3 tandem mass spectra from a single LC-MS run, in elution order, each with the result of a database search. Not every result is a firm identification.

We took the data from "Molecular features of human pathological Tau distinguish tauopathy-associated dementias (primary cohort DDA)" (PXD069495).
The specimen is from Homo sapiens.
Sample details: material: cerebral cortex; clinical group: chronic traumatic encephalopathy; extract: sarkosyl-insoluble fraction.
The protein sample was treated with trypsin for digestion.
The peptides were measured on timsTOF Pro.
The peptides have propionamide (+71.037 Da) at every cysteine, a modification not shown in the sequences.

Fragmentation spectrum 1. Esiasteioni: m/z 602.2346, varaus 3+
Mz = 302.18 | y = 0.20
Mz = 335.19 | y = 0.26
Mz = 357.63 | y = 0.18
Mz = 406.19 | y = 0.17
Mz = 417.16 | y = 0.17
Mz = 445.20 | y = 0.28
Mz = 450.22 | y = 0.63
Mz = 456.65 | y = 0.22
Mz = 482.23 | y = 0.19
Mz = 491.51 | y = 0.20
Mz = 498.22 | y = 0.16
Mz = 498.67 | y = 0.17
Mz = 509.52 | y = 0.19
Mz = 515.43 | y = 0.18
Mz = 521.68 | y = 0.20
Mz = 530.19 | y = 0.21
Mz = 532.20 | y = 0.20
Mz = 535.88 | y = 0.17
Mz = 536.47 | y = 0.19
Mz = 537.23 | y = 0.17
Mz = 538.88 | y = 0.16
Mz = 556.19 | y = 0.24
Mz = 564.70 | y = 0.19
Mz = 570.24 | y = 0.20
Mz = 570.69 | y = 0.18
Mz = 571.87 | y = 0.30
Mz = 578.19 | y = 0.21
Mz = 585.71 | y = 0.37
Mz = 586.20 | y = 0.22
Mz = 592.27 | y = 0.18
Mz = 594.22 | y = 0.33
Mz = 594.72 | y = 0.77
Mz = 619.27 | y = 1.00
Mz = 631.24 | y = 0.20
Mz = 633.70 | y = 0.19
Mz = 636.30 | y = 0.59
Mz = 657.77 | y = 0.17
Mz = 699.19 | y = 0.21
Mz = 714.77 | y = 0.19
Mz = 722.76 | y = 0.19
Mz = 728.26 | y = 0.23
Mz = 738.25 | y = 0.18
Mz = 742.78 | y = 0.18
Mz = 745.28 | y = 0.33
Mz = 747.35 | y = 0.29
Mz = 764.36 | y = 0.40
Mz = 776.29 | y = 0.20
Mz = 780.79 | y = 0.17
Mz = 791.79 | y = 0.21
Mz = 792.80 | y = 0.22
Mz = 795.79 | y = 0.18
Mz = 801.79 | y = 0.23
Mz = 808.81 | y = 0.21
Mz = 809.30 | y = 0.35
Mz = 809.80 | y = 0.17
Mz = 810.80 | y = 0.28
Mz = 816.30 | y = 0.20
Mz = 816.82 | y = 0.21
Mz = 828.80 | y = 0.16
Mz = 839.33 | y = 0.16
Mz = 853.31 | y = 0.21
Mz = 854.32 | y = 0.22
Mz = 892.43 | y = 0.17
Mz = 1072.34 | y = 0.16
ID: VSEEAESQQQWDTSK, carrying an iron(III) ion in place of three protons (+52.911 Da) at an undetermined site, 90%
Annotation:
Mz = 302.18 | y = 0.20 | assignment = ?
Mz = 335.19 | y = 0.26 | assignment = y3
Mz = 357.63 | y = 0.18 | assignment = ?
Mz = 406.19 | y = 0.17 | assignment = ?
Mz = 417.16 | y = 0.17 | assignment = internal SEEA
Mz = 445.20 | y = 0.28 | assignment = b4
Mz = 450.22 | y = 0.63 | assignment = y4
Mz = 456.65 | y = 0.22 | assignment = ?
Mz = 482.23 | y = 0.19 | assignment = ?
Mz = 491.51 | y = 0.20 | assignment = ?
Mz = 498.22 | y = 0.16 | assignment = b5-H2O
Mz = 498.67 | y = 0.17 | assignment = ?
Mz = 509.52 | y = 0.19 | assignment = ?
Mz = 515.43 | y = 0.18 | assignment = ?
Mz = 521.68 | y = 0.20 | assignment = ?
Mz = 530.19 | y = 0.21 | assignment = ?
Mz = 532.20 | y = 0.20 | assignment = ?
Mz = 535.88 | y = 0.17 | assignment = ?
Mz = 536.47 | y = 0.19 | assignment = ?
Mz = 537.23 | y = 0.17 | assignment = ?
Mz = 538.88 | y = 0.16 | assignment = ?
Mz = 556.19 | y = 0.24 | assignment = ?
Mz = 564.70 | y = 0.19 | assignment = ?
Mz = 570.24 | y = 0.20 | assignment = ?
Mz = 570.69 | y = 0.18 | assignment = ?
Mz = 571.87 | y = 0.30 | assignment = ?
Mz = 578.19 | y = 0.21 | assignment = ?
Mz = 585.71 | y = 0.37 | assignment = ?
Mz = 586.20 | y = 0.22 | assignment = ?
Mz = 592.27 | y = 0.18 | assignment = ?
Mz = 594.22 | y = 0.33 | assignment = ?
Mz = 594.72 | y = 0.77 | assignment = ?
Mz = 619.27 | y = 1.00 | assignment = y5-NH3
Mz = 631.24 | y = 0.20 | assignment = ?
Mz = 633.70 | y = 0.19 | assignment = ?
Mz = 636.30 | y = 0.59 | assignment = y5
Mz = 657.77 | y = 0.17 | assignment = ?
Mz = 699.19 | y = 0.21 | assignment = ?
Mz = 714.77 | y = 0.19 | assignment = ?
Mz = 722.76 | y = 0.19 | assignment = ?
Mz = 728.26 | y = 0.23 | assignment = ?
Mz = 738.25 | y = 0.18 | assignment = ?
Mz = 742.78 | y = 0.18 | assignment = ?
Mz = 745.28 | y = 0.33 | assignment = y12²⁺
Mz = 747.35 | y = 0.29 | assignment = ?
Mz = 764.36 | y = 0.40 | assignment = y6
Mz = 776.29 | y = 0.20 | assignment = ?
Mz = 780.79 | y = 0.17 | assignment = ?
Mz = 791.79 | y = 0.21 | assignment = ?
Mz = 792.80 | y = 0.22 | assignment = ?
Mz = 795.79 | y = 0.18 | assignment = ?
Mz = 801.79 | y = 0.23 | assignment = ?
Mz = 808.81 | y = 0.21 | assignment = ?
Mz = 809.30 | y = 0.35 | assignment = ?
Mz = 809.80 | y = 0.17 | assignment = y13²⁺
Mz = 810.80 | y = 0.28 | assignment = ?
Mz = 816.30 | y = 0.20 | assignment = ?
Mz = 816.82 | y = 0.21 | assignment = ?
Mz = 828.80 | y = 0.16 | assignment = ?
Mz = 839.33 | y = 0.16 | assignment = ?
Mz = 853.31 | y = 0.21 | assignment = y14²⁺
Mz = 854.32 | y = 0.22 | assignment = ?
Mz = 892.43 | y = 0.17 | assignment = y7
Mz = 1072.34 | y = 0.16 | assignment = ?

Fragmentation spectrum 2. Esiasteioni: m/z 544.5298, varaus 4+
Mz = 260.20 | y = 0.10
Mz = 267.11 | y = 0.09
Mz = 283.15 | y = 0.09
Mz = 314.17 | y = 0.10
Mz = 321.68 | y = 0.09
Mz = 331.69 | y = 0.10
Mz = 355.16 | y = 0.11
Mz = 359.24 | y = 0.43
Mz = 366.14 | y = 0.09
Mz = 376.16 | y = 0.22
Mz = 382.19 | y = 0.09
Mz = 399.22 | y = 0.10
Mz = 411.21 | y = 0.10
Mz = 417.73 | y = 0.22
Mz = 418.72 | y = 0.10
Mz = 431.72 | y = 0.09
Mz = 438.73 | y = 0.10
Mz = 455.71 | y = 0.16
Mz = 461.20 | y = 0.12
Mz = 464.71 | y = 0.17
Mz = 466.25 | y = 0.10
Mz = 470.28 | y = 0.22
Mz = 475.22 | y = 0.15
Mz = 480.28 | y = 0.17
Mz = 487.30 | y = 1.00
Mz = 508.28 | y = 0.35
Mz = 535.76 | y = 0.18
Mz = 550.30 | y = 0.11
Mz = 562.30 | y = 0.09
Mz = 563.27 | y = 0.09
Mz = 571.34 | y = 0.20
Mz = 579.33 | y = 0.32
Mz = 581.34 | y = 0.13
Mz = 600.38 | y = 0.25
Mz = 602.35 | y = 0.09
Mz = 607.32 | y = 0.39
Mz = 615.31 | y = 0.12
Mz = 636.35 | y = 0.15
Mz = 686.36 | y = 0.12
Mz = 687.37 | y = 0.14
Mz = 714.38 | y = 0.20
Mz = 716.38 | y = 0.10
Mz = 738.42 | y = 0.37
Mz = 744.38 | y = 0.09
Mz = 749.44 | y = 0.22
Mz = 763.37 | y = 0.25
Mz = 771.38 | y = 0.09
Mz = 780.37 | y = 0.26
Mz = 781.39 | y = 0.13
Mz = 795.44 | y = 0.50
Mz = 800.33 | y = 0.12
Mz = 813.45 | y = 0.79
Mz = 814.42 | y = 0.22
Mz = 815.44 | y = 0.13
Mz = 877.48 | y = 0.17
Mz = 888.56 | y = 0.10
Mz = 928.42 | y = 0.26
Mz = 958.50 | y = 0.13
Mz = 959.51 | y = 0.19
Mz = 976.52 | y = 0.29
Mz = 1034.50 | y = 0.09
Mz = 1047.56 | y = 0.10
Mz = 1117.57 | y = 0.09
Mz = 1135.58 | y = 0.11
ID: KHEALM[+15.9949]SDLSAYGS[-18.0106]SIQALR, 20%; else KHEALM[+15.9949]SDLSAYGSS[-18.0106]IQALR, 20%
Annotation, assuming the first:
Mz = 260.20 | y = 0.10 | assignment = ?
Mz = 267.11 | y = 0.09 | assignment = ?
Mz = 283.15 | y = 0.09 | assignment = ?
Mz = 314.17 | y = 0.10 | assignment = internal EAL
Mz = 321.68 | y = 0.09 | assignment = ?
Mz = 331.69 | y = 0.10 | assignment = ?
Mz = 355.16 | y = 0.11 | assignment = ?
Mz = 359.24 | y = 0.43 | assignment = y3
Mz = 366.14 | y = 0.09 | assignment = ?
Mz = 376.16 | y = 0.22 | assignment = ?
Mz = 382.19 | y = 0.09 | assignment = ?
Mz = 399.22 | y = 0.10 | assignment = ?
Mz = 411.21 | y = 0.10 | assignment = ?
Mz = 417.73 | y = 0.22 | assignment = ?
Mz = 418.72 | y = 0.10 | assignment = ?
Mz = 431.72 | y = 0.09 | assignment = ?
Mz = 438.73 | y = 0.10 | assignment = ?
Mz = 455.71 | y = 0.16 | assignment = ?
Mz = 461.20 | y = 0.12 | assignment = ?
Mz = 464.71 | y = 0.17 | assignment = b8²⁺
Mz = 466.25 | y = 0.10 | assignment = b4
Mz = 470.28 | y = 0.22 | assignment = y4-NH3
Mz = 475.22 | y = 0.15 | assignment = ?
Mz = 480.28 | y = 0.17 | assignment = ?
Mz = 487.30 | y = 1.00 | assignment = y4
Mz = 508.28 | y = 0.35 | assignment = ?
Mz = 535.76 | y = 0.18 | assignment = ?
Mz = 550.30 | y = 0.11 | assignment = ?
Mz = 562.30 | y = 0.09 | assignment = b5-NH3
Mz = 563.27 | y = 0.09 | assignment = ?
Mz = 571.34 | y = 0.20 | assignment = ?
Mz = 579.33 | y = 0.32 | assignment = b5
Mz = 581.34 | y = 0.13 | assignment = ?
Mz = 600.38 | y = 0.25 | assignment = y5
Mz = 602.35 | y = 0.09 | assignment = ?
Mz = 607.32 | y = 0.39 | assignment = ?
Mz = 615.31 | y = 0.12 | assignment = ?
Mz = 636.35 | y = 0.15 | assignment = ?
Mz = 686.36 | y = 0.12 | assignment = ?
Mz = 687.37 | y = 0.14 | assignment = ?
Mz = 714.38 | y = 0.20 | assignment = ?
Mz = 716.38 | y = 0.10 | assignment = ?
Mz = 738.42 | y = 0.37 | assignment = y7-H2O
Mz = 744.38 | y = 0.09 | assignment = ?
Mz = 749.44 | y = 0.22 | assignment = ?
Mz = 763.37 | y = 0.25 | assignment = ?
Mz = 771.38 | y = 0.09 | assignment = ?
Mz = 780.37 | y = 0.26 | assignment = ?
Mz = 781.39 | y = 0.13 | assignment = ?
Mz = 795.44 | y = 0.50 | assignment = y8-H2O
Mz = 800.33 | y = 0.12 | assignment = ?
Mz = 813.45 | y = 0.79 | assignment = y8
Mz = 814.42 | y = 0.22 | assignment = ?
Mz = 815.44 | y = 0.13 | assignment = ?
Mz = 877.48 | y = 0.17 | assignment = ?
Mz = 888.56 | y = 0.10 | assignment = ?
Mz = 928.42 | y = 0.26 | assignment = b8
Mz = 958.50 | y = 0.13 | assignment = y9-H2O
Mz = 959.51 | y = 0.19 | assignment = ?
Mz = 976.52 | y = 0.29 | assignment = y9
Mz = 1034.50 | y = 0.09 | assignment = ?
Mz = 1047.56 | y = 0.10 | assignment = y10
Mz = 1117.57 | y = 0.09 | assignment = y11-NH3
Mz = 1135.58 | y = 0.11 | assignment = b11-CH4SO

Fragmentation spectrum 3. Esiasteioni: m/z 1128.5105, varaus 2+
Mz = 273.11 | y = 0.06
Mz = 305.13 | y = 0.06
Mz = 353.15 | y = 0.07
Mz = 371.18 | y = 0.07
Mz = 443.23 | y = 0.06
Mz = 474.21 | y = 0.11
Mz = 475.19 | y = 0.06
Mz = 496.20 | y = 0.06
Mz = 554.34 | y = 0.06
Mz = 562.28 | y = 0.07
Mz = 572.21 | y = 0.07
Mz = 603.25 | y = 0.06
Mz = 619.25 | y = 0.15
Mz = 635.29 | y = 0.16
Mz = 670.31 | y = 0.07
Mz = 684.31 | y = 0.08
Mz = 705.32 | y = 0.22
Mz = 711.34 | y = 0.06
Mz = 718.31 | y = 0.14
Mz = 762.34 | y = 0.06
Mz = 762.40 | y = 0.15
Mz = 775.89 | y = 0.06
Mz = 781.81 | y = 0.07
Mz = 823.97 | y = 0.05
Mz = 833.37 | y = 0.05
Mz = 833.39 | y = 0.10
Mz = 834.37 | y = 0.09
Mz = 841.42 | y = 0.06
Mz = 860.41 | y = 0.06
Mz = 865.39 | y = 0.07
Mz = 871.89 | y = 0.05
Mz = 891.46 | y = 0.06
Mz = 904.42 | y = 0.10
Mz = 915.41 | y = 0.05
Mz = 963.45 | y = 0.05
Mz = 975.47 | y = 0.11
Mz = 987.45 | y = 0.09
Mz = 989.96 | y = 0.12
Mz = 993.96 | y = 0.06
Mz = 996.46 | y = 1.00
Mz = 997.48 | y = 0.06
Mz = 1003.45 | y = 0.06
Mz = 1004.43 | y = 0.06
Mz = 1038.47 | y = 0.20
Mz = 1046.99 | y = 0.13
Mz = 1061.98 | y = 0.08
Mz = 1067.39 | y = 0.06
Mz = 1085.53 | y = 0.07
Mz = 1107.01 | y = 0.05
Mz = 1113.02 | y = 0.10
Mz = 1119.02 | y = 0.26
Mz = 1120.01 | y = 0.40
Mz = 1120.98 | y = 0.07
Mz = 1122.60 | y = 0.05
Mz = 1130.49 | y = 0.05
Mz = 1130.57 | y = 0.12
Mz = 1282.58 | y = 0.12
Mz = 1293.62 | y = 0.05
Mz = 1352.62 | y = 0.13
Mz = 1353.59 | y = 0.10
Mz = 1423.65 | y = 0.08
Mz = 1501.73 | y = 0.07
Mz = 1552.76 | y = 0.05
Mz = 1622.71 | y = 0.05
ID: YTPSGQAGAAASESLFVS[+27.9949]NHAY, 85%
Annotation:
Mz = 273.11 | y = 0.06 | assignment = ?
Mz = 305.13 | y = 0.06 | assignment = ?
Mz = 353.15 | y = 0.07 | assignment = ?
Mz = 371.18 | y = 0.07 | assignment = ?
Mz = 443.23 | y = 0.06 | assignment = ?
Mz = 474.21 | y = 0.11 | assignment = ?
Mz = 475.19 | y = 0.06 | assignment = ?
Mz = 496.20 | y = 0.06 | assignment = ?
Mz = 554.34 | y = 0.06 | assignment = ?
Mz = 562.28 | y = 0.07 | assignment = ?
Mz = 572.21 | y = 0.07 | assignment = ?
Mz = 603.25 | y = 0.06 | assignment = ?
Mz = 619.25 | y = 0.15 | assignment = y5
Mz = 635.29 | y = 0.16 | assignment = ?
Mz = 670.31 | y = 0.07 | assignment = ?
Mz = 684.31 | y = 0.08 | assignment = ?
Mz = 705.32 | y = 0.22 | assignment = b7
Mz = 711.34 | y = 0.06 | assignment = ?
Mz = 718.31 | y = 0.14 | assignment = y6
Mz = 762.34 | y = 0.06 | assignment = b8
Mz = 762.40 | y = 0.15 | assignment = ?
Mz = 775.89 | y = 0.06 | assignment = ?
Mz = 781.81 | y = 0.07 | assignment = ?
Mz = 823.97 | y = 0.05 | assignment = ?
Mz = 833.37 | y = 0.05 | assignment = ?
Mz = 833.39 | y = 0.10 | assignment = b9
Mz = 834.37 | y = 0.09 | assignment = ?
Mz = 841.42 | y = 0.06 | assignment = ?
Mz = 860.41 | y = 0.06 | assignment = ?
Mz = 865.39 | y = 0.07 | assignment = y7
Mz = 871.89 | y = 0.05 | assignment = ?
Mz = 891.46 | y = 0.06 | assignment = ?
Mz = 904.42 | y = 0.10 | assignment = b10
Mz = 915.41 | y = 0.05 | assignment = ?
Mz = 963.45 | y = 0.05 | assignment = ?
Mz = 975.47 | y = 0.11 | assignment = b11
Mz = 987.45 | y = 0.09 | assignment = y20-H2O²⁺
Mz = 989.96 | y = 0.12 | assignment = ?
Mz = 993.96 | y = 0.06 | assignment = b20-NH3²⁺
Mz = 996.46 | y = 1.00 | assignment = y20²⁺
Mz = 997.48 | y = 0.06 | assignment = ?
Mz = 1003.45 | y = 0.06 | assignment = ?
Mz = 1004.43 | y = 0.06 | assignment = ?
Mz = 1038.47 | y = 0.20 | assignment = y21-NH3²⁺
Mz = 1046.99 | y = 0.13 | assignment = y21²⁺
Mz = 1061.98 | y = 0.08 | assignment = ?
Mz = 1067.39 | y = 0.06 | assignment = ?
Mz = 1085.53 | y = 0.07 | assignment = ?
Mz = 1107.01 | y = 0.05 | assignment = ?
Mz = 1113.02 | y = 0.10 | assignment = ?
Mz = 1119.02 | y = 0.26 | assignment = ?
Mz = 1120.01 | y = 0.40 | assignment = precursor-NH3²⁺
Mz = 1120.98 | y = 0.07 | assignment = ?
Mz = 1122.60 | y = 0.05 | assignment = ?
Mz = 1130.49 | y = 0.05 | assignment = ?
Mz = 1130.57 | y = 0.12 | assignment = ?
Mz = 1282.58 | y = 0.12 | assignment = ?
Mz = 1293.62 | y = 0.05 | assignment = ?
Mz = 1352.62 | y = 0.13 | assignment = y12
Mz = 1353.59 | y = 0.10 | assignment = ?
Mz = 1423.65 | y = 0.08 | assignment = y13
Mz = 1501.73 | y = 0.07 | assignment = ?
Mz = 1552.76 | y = 0.05 | assignment = ?
Mz = 1622.71 | y = 0.05 | assignment = ?